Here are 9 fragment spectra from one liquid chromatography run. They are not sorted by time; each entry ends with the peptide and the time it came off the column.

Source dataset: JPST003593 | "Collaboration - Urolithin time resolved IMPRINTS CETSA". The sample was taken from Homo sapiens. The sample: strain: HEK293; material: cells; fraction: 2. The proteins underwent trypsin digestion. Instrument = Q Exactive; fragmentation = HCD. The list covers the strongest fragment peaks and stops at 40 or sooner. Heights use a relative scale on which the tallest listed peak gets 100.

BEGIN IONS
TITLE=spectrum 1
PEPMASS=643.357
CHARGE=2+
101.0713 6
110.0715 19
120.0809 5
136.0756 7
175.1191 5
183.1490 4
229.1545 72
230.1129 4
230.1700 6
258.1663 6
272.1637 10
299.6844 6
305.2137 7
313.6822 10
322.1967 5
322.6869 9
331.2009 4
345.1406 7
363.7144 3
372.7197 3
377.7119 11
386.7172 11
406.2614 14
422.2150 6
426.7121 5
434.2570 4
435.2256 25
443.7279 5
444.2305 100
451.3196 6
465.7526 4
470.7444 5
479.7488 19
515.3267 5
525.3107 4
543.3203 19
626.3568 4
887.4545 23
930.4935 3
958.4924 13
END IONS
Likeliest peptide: (+304.21)-THTQDAVPL [99%]
Matched peaks:
- imm(Q), 101.07
- imm(H), 110.07
- y2, 229.15
- internal TQ, 230.11
- tag ion, 305.21
- internal TQD, 345.14
- b4-18(2+), 377.71
- b4(2+), 386.72
- b1, 406.26
- b5-18(2+), 435.23
- b5(2+), 444.23
- b6-18(2+), 470.74
- b6(2+), 479.75
- a2, 515.33
- b2-18, 525.31
- b2, 543.32
- b3-18, 626.36
- b5, 887.45
- a6, 930.49
- b6, 958.49
Retention time: 37.5 min

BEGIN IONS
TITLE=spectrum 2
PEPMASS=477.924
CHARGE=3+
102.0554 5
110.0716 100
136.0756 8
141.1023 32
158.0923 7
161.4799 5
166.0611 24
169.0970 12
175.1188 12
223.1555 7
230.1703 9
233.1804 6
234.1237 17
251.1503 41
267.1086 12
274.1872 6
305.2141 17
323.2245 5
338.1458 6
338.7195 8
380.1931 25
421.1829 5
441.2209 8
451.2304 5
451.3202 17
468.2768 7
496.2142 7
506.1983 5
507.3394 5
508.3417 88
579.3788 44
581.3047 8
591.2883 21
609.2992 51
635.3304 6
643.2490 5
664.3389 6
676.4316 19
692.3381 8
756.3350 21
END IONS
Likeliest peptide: IHEATGM(+15.99)PAGK(+304.21) [99%]
Matched peaks:
- imm(E), 102.06
- imm(H), 110.07
- internal PA-28, 141.10
- internal PA, 169.10
- a2, 223.16
- b2, 251.15
- internal HE, 267.11
- tag ion, 305.21
- internal HEA, 338.15
- y4(2+), 338.72
- b3, 380.19
- b4, 451.23
- y1, 451.32
- y2, 508.34
- y3, 579.38
- a6, 581.30
- b6-18, 591.29
- b6, 609.30
- y4, 676.43
- b7-64, 692.34
- b7, 756.34
Retention time: 21.2 min

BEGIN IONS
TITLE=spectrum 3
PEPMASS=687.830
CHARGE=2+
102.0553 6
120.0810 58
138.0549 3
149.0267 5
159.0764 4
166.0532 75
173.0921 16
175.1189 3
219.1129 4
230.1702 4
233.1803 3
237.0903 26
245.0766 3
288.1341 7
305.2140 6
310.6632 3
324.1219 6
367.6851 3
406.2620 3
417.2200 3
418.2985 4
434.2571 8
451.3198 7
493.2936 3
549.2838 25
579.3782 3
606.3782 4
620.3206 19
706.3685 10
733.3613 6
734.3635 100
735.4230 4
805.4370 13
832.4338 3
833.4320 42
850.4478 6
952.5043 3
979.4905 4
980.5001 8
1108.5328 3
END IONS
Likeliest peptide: (+304.21)-EDANVFASAM(+15.99) [99%]
Matched peaks:
- imm(E), 102.06
- imm(F), 120.08
- internal AS, 159.08
- y1, 166.05
- y2-64, 173.09
- internal FA, 219.11
- y2, 237.09
- tag ion, 305.21
- y3, 324.12
- a1, 406.26
- b1, 434.26
- b2, 549.28
- b3, 620.32
- a4, 706.37
- b4, 734.36
- a5, 805.44
- b5, 833.43
- a6, 952.50
- b6, 980.50
Retention time: 50.8 min

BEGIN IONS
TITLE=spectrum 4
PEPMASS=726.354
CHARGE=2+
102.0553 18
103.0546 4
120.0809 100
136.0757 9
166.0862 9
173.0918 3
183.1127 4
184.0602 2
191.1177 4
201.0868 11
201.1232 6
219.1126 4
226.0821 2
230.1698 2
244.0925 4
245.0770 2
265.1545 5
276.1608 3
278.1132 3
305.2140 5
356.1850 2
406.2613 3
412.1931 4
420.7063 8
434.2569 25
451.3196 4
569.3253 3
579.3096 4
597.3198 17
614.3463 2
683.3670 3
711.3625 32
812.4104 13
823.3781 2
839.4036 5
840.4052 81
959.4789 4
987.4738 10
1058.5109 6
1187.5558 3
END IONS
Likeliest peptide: (+304.21)-EYNEFAEVF [99%]
Matched peaks:
- imm(E), 102.06
- imm(F), 120.08
- imm(Y), 136.08
- y1, 166.09
- internal AE-28, 173.09
- internal FA-28, 191.12
- internal AE, 201.09
- internal FA, 219.11
- internal NE-18, 226.08
- internal NE, 244.09
- y2, 265.15
- internal YN, 278.11
- tag ion, 305.21
- a1, 406.26
- b1, 434.26
- a2, 569.33
- b2-18, 579.31
- b2, 597.32
- a3, 683.37
- b3, 711.36
- a4, 812.41
- b4-17, 823.38
- b4, 840.41
- a5, 959.48
- b5, 987.47
- b6, 1058.51
- b7, 1187.56
Retention time: 68.8 min

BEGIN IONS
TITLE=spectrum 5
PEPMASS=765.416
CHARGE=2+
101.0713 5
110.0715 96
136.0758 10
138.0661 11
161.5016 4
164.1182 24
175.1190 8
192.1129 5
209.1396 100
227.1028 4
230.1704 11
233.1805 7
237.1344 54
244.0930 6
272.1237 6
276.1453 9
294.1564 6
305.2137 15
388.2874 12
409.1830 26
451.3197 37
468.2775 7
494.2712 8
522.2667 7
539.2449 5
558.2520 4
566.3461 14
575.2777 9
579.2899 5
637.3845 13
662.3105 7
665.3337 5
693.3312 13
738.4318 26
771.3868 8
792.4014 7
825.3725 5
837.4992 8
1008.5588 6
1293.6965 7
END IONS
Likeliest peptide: HVGDLGNVTADK(+304.21) [99%]
Matched peaks:
- imm(H), 110.07
- a2, 209.14
- b2, 237.13
- internal VGD, 272.12
- b3-18, 276.15
- b3, 294.16
- tag ion, 305.21
- b4, 409.18
- y1, 451.32
- a5, 494.27
- b5, 522.27
- y2, 566.35
- b6, 579.29
- y3, 637.38
- a7, 665.33
- b7, 693.33
- y4, 738.43
- b8, 792.40
- y5, 837.50
- y7, 1008.56
- y10, 1293.70
Retention time: 33.9 min

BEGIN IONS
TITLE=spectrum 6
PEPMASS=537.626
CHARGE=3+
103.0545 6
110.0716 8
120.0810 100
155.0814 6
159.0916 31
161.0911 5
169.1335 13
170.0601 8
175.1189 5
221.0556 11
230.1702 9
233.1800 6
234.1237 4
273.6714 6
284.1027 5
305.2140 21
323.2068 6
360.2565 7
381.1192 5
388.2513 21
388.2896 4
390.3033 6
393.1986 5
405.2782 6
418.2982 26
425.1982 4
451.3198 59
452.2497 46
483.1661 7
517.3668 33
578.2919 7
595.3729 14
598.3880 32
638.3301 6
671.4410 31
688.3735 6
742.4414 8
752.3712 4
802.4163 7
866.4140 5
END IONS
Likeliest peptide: (+304.21)-M(+15.99)WNNFFK(+304.21) [99%]
Matched peaks:
- imm(F), 120.08
- imm(W), 159.09
- tag ion, 305.21
- y1, 451.32
- b1, 452.25
- y2, 598.39
- b2, 638.33
- b3-64, 688.37
- b3, 752.37
- b4-64, 802.42
- b4, 866.41
Retention time: 57.2 min

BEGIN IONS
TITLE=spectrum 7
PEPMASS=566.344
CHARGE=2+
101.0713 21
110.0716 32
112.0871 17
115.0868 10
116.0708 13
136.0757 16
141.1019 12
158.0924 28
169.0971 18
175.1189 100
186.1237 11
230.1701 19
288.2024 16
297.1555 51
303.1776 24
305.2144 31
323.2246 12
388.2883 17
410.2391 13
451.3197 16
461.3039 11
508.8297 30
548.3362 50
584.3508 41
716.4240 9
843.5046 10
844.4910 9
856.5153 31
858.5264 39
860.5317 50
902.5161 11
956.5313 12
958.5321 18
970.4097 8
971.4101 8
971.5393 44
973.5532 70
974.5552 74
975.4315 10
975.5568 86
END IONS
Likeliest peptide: DK(+304.21)PAQIR [98%]
Matched peaks:
- imm(Q), 101.07
- imm(R-17), 112.09
- y1-17, 158.09
- y1, 175.12
- y2, 288.20
- internal PAQ, 297.16
- tag ion, 305.21
- internal PAQI, 410.24
- y6(2+), 508.83
- b2, 548.34
- y5, 584.35
- b4, 716.42
- b5, 844.49
Retention time: 24.2 min

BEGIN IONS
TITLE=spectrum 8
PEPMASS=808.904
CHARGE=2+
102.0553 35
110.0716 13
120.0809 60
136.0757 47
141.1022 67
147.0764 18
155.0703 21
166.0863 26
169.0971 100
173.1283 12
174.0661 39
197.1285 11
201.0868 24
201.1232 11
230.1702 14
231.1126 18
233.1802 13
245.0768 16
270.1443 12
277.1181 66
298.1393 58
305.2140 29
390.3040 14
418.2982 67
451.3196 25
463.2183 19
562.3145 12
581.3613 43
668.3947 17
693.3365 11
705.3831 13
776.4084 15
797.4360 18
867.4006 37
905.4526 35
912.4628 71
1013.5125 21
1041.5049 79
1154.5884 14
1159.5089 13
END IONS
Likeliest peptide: (+304.21)-LYSEDELPAEF [99%]
Matched peaks:
- imm(E), 102.06
- imm(F), 120.08
- imm(Y), 136.08
- internal PA-28, 141.10
- y1, 166.09
- internal PA, 169.10
- internal AE, 201.09
- internal ED, 245.08
- y2-18, 277.12
- internal PAE, 298.14
- tag ion, 305.21
- a1, 390.30
- b1, 418.30
- y4, 463.22
- b2, 581.36
- b3, 668.39
- b4, 797.44
- b5, 912.46
- a6, 1013.51
- b6, 1041.50
- b7, 1154.59
Retention time: 68.7 min

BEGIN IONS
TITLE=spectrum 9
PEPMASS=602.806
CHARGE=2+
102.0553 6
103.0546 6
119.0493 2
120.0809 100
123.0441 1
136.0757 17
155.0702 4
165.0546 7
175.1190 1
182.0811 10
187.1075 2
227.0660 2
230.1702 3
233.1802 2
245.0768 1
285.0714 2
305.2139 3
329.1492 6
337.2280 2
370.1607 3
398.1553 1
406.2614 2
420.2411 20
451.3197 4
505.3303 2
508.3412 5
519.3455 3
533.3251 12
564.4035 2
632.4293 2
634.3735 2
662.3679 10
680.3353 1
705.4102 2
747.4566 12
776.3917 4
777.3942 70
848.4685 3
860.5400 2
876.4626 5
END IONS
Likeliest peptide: (+304.21)-DIEDVFY [98%]
Matched peaks:
- imm(E), 102.06
- imm(F), 120.08
- imm(Y), 136.08
- y1, 182.08
- internal ED-18, 227.07
- internal ED, 245.08
- tag ion, 305.21
- y2, 329.15
- b1, 420.24
- a2, 505.33
- b2, 533.33
- a3, 634.37
- b3, 662.37
- b4, 777.39
- a5, 848.47
- b5, 876.46
Retention time: 67.6 min